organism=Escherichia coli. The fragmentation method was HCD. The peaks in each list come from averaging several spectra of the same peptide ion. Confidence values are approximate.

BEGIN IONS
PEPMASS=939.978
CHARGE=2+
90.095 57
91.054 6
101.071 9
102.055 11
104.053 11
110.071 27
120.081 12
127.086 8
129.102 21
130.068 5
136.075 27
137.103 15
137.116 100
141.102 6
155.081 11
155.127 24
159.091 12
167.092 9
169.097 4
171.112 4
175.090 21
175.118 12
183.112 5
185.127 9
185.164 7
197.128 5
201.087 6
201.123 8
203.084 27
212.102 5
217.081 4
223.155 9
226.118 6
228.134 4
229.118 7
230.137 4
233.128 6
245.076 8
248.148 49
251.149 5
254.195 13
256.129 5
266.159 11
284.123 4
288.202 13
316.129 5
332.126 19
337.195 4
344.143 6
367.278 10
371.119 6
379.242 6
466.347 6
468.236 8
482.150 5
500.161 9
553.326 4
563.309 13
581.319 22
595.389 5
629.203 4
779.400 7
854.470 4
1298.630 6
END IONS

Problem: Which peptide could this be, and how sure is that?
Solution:
* MAEK(+8.01)IWEEGSDEVLVK(+8.01) (99%)

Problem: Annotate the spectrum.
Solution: {"immonium E": 102.055, "immonium M": 104.053, "y1-H2O": 137.116, "y1": 155.127, "immonium W": 159.091, "a2": 175.090, "b2": 203.084, "y2": 254.195, "b3": 332.126, "int. AEK(+8.01)": 337.195, "int. DEV": 344.143, "y3": 367.278, "int. EK(+8.01)I": 379.242, "y4": 466.347, "b4": 468.236, "a5": 553.326, "b5-H2O": 563.309, "b5": 581.319, "y5": 595.389, "y8": 854.470, "y11": 1298.630}

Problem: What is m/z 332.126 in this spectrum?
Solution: That peak, m/z 332.126, is b3: the first 3 residues (MAE), charge 1+.